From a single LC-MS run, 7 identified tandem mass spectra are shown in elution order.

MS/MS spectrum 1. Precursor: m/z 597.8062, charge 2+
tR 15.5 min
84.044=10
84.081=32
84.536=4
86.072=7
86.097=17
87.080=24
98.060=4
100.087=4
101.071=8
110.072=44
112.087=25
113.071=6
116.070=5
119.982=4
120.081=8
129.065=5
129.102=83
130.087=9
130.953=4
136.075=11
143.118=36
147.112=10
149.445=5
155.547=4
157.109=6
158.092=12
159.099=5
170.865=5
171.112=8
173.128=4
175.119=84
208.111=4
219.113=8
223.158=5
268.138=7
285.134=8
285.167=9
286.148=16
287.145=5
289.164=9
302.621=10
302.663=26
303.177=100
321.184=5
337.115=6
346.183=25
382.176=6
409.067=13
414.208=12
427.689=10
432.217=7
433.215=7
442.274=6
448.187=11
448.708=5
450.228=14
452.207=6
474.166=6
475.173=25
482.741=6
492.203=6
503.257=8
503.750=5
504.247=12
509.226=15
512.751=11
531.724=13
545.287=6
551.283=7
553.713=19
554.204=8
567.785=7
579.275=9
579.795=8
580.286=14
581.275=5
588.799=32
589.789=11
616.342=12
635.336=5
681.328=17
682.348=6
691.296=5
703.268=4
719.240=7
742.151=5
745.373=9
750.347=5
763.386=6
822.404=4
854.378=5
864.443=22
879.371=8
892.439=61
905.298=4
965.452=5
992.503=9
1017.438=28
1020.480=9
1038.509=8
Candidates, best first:
- KRM(ox)AYPEQR - good, 90%
Mods: oxidation on M3; Calculated monoisotopic mass: 1193.5975 Da; Intensity explained: 34%; Species: Echinococcus multilocularis; Stretches of unproven order: K1-P6
Labelled peaks:
84.044: imm(E-18)
84.081: imm(K-17)
101.071: imm(Q)
112.087: imm(R-17)
136.075: imm(Y)
157.109: y1-18
158.092: y1-17
175.119: y1
285.167: y2-18
286.148: y2-17
303.177: y2
414.208: y3-18
432.217: y3
588.799: precursor-18^2
745.373: b6-18
763.386: b6
892.439: b7
1020.480: b8

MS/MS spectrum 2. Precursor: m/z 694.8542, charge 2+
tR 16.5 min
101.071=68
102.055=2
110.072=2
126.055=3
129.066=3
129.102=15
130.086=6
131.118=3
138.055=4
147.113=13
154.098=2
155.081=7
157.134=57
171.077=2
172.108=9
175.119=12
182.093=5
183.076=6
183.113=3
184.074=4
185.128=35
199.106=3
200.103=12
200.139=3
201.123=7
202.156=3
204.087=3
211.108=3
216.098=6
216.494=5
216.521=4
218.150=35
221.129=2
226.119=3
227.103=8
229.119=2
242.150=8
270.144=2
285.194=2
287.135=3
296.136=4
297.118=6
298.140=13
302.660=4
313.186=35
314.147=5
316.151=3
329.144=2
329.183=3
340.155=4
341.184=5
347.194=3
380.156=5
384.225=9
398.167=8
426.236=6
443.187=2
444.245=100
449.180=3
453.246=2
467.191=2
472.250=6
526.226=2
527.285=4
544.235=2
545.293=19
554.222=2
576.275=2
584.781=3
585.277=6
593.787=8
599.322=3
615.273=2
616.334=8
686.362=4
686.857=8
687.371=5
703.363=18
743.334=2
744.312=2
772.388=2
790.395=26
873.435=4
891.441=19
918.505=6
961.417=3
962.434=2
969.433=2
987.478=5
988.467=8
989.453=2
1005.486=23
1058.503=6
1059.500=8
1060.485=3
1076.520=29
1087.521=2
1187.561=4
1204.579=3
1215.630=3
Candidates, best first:
- ALQANTSSATPEAK - firm, 99%
Mods: none; Calculated monoisotopic mass: 1387.6943 Da; Intensity explained: 77%; Species: Echinococcus multilocularis; Stretches of unproven order: A1-L2
Labelled peaks:
101.071: imm(Q)
102.055: imm(E)
129.102: y1-18
130.086: y1-17
147.113: y1
157.134: a2
172.108: int(QA-28)
185.128: b2
199.106: int(TP)
200.103: int(QA)
200.139: y2-18
201.123: y2-17
216.098: int(NT)
218.150: y2
227.103: int(PE)
242.150: int(LQ)
270.144: int(ATP)
285.194: a3
287.135: int(ANT)
298.140: int(PEA)
313.186: b3
314.147: int(QAN)
329.183: y3-18
347.194: y3
384.225: b4
426.236: y4-18
444.245: y4
527.285: y5-18
545.293: y5
593.787: y12-18^2
616.334: y6
703.363: y7
772.388: y8-18
790.395: y8
873.435: y9-18
891.441: y9
987.478: y10-18
988.467: y10-17
1005.486: y10
1058.503: y11-18
1059.500: y11-17
1076.520: y11
1187.561: y12-17
1204.579: y12

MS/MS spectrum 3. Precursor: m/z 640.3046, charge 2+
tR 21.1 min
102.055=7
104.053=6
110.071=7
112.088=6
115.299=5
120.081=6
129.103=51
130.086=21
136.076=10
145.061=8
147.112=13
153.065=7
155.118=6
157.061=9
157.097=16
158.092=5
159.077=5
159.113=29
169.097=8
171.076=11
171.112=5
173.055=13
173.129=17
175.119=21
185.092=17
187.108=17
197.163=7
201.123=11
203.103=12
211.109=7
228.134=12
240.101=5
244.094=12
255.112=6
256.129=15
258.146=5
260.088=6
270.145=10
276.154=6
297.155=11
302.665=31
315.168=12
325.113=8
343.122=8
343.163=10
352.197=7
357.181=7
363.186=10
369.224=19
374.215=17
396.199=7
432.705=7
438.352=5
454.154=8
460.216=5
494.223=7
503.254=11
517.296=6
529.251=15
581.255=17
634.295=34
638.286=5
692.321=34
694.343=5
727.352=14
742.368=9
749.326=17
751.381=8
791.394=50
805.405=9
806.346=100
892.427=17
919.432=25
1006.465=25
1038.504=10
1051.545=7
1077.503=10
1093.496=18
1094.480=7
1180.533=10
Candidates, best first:
- VSSSLGDMEAQR - good, 90%
Mods: none; Calculated monoisotopic mass: 1278.5874 Da; Intensity explained: 36%; Species: Echinococcus multilocularis; Stretches of unproven order: A10-Q11
Labelled peaks:
102.055: imm(E)
104.053: imm(M)
112.088: imm(R-17)
158.092: y1-17
159.113: a2
169.097: b2-18
175.119: y1
187.108: b2
256.129: b3-18
258.146: int(SLG)
343.163: b4-18
374.215: y3
460.216: y8^2
503.254: y4
634.295: y5
749.326: y6
806.346: y7
919.432: y8
1006.465: y9
1093.496: y10
1180.533: y11

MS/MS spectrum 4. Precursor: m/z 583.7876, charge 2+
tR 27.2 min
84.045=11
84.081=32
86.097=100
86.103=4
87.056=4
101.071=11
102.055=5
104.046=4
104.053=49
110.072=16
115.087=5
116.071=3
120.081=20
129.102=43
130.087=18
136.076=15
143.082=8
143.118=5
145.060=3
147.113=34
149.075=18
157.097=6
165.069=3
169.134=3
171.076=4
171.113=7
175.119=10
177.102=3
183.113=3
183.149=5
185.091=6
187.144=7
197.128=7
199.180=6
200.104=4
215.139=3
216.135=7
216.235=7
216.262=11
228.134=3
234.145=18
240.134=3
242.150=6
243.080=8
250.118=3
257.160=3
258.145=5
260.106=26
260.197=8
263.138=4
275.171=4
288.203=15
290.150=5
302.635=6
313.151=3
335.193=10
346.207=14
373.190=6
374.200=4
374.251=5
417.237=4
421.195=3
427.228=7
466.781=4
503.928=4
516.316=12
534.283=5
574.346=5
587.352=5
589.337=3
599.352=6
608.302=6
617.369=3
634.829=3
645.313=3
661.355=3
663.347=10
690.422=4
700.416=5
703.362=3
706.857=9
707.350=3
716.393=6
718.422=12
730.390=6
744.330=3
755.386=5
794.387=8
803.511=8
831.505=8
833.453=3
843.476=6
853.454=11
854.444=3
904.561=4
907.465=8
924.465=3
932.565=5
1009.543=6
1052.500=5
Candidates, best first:
- MQLMM(ox)GIAQK - good, 95%
Mods: oxidation on M5; Calculated monoisotopic mass: 1165.5658 Da; Intensity explained: 48%; Species: Echinococcus multilocularis; Stretches of unproven order: M1-Q2, G6-I7
Labelled peaks:
84.045: imm(Q-17)
84.081: imm(K-17)
86.097: imm(L/I)
101.071: imm(Q)
104.053: imm(M)
129.102: y1-18
130.087: y1-17
147.113: y1
243.080: b2-17
257.160: y2-18
258.145: y2-17
260.106: b2
275.171: y2
346.207: y3
373.190: b3
516.316: y5
599.352: y6-64
663.347: y6
730.390: y7-64
794.387: y7
843.476: y8-64
907.465: y8
Another precursor seems to contribute: AAVPSGASTGVHEAVELR, charge 3, m/z 584.31; its peaks: b2 143.082, y1 175.119, b3 242.150, y2 288.203, y5 587.352, y6 716.393, y7 853.454, y9 1009.543

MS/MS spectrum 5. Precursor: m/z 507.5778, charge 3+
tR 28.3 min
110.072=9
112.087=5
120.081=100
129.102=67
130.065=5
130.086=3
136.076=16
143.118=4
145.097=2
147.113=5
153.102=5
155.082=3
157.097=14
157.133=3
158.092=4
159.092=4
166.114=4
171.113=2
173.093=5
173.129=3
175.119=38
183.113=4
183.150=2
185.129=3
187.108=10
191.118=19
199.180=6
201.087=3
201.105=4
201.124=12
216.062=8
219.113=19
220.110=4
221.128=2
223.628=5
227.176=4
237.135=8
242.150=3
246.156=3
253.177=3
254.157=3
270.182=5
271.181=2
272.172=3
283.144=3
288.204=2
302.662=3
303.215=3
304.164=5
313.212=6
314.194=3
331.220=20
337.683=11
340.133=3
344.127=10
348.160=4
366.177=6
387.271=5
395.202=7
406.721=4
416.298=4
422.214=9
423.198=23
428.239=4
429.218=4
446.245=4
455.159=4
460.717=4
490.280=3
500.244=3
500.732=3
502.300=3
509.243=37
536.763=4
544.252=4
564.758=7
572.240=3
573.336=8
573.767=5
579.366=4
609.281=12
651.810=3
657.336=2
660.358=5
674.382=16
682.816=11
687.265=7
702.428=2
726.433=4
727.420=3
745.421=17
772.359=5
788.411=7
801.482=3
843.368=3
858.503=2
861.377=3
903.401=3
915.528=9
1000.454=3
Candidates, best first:
- GVFAEPMDIDDRR - firm, 99%
Mods: none; Calculated monoisotopic mass: 1519.7089 Da; Intensity explained: 58%; Species: Echinococcus multilocularis; Stretches of unproven order: G1-V2, M7-D8, I9-D10
Labelled peaks:
112.087: imm(R-17)
120.081: imm(F)
129.102: a2
157.097: b2
158.092: y1-17
166.114: y2^2
173.093: int(AE-28)
175.119: y1
191.118: int(FA-28)
201.087: int(AE)
219.113: int(FA)
223.628: y3^2
304.164: b3
313.212: y2-18
314.194: y2-17
331.220: y2
337.683: y5^2
344.127: int(PMD)
428.239: y3-18
429.218: y3-17
446.245: y3
460.717: y7^2
500.244: int(IDDR)
500.732: y8-17^2
509.243: y8^2
544.252: y4-17
564.758: y9-18^2
572.240: int(PMDID)
573.767: y9^2
609.281: y10^2
657.336: y5-17
682.816: y11^2
687.265: int(PMDIDD)
772.359: y6-17
903.401: y7-17
1000.454: y8-17

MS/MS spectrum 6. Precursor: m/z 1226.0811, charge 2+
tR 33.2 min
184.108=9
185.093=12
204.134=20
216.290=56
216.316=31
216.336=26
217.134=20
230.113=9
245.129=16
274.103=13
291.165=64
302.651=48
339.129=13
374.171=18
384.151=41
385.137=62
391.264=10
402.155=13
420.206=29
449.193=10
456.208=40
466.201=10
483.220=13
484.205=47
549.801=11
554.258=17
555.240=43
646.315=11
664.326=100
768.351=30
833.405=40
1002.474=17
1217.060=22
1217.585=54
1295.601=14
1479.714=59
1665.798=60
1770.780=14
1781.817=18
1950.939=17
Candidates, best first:
- QTGDVAVDWPSRPSYQPFESGK - good, 90%
Mods: none; Calculated monoisotopic mass: 2450.1503 Da; Intensity explained: 69%; Species: Echinococcus multilocularis; Stretches of unproven order: Q1-T2, G3-D4, A6-D8, P10-Q16, P17-F18, G21-K22
Labelled peaks:
185.093: int(PS)
204.134: y2
217.134: int(PF-28)
230.113: b2
245.129: int(PF)
274.103: int(TGD)
291.165: y3
374.171: int(PFE)
384.151: b4-18
385.137: b4-17
402.155: b4
420.206: y4
483.220: b5-18
484.205: b5-17
554.258: b6-18
555.240: b6-17
646.315: y6-18
664.326: y6
768.351: b8-18
833.405: y14^2
1217.060: precursor-18^2
1295.601: b12-17
1479.714: y13
1665.798: y14
1770.780: b16-17
1950.939: y17

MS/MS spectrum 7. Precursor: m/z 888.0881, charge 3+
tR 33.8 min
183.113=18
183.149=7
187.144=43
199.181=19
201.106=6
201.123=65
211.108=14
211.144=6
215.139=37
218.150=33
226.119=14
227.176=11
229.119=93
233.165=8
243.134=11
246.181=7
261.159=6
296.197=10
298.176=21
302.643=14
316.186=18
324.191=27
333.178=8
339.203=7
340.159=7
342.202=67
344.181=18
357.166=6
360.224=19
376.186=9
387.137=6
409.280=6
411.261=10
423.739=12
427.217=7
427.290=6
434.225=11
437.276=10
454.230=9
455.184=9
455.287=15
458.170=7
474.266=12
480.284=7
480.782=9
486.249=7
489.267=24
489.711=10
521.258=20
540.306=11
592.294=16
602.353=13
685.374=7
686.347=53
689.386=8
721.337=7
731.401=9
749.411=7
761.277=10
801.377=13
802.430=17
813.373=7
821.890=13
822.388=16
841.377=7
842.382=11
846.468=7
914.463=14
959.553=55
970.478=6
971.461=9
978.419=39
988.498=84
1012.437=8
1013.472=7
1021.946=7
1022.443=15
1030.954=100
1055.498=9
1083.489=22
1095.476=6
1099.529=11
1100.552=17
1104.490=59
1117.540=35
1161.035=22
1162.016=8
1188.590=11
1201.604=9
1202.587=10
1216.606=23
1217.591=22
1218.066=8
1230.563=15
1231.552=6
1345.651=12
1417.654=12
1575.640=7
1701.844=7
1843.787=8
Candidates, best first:
- EVIIFPTMRPEEGNAPC(cam)EASTDAK - firm, 99%
Mods: carbamidomethylation on C17; Calculated monoisotopic mass: 2661.2415 Da; Intensity explained: 40%; Species: Echinococcus multilocularis; Stretches of unproven order: E1-V2, P6-A15, P16-C17, A23-K24
Labelled peaks:
201.123: a2
211.108: b2-18
218.150: y2
229.119: b2
324.191: b3-18
333.178: y3
340.159: int(GNAP)
342.202: b3
387.137: int(PC(cam)E)
427.290: a4
434.225: y4
437.276: b4-18
455.287: b4
458.170: int(APC(cam)E)
486.249: int(PTMR)
489.711: y9^2
521.258: y5
592.294: y6
602.353: b5
721.337: y7
971.461: b17^2
978.419: y9
1021.946: y19-18^2
1022.443: y19-17^2
1030.954: y19^2
1095.476: y20-18^2
1104.490: y20^2
1161.035: y21^2
Another precursor seems to contribute: TITLEVEPSDSIENVK, charge 2, m/z 887.46; its peaks: b2 215.139, y2 246.181, b3 316.186, y3 360.224, y4 489.267, y6 689.386, y9 988.498, y10 1117.540, y11 1216.606, y12 1345.651

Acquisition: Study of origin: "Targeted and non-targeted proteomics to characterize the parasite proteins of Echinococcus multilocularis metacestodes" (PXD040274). The sample was obtained from Echinococcus multilocularis. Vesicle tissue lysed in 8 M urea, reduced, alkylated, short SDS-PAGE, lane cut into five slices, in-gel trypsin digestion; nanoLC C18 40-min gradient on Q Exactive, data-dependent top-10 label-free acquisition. The peptides result from digestion with trypsin. Dissociation method: HCD.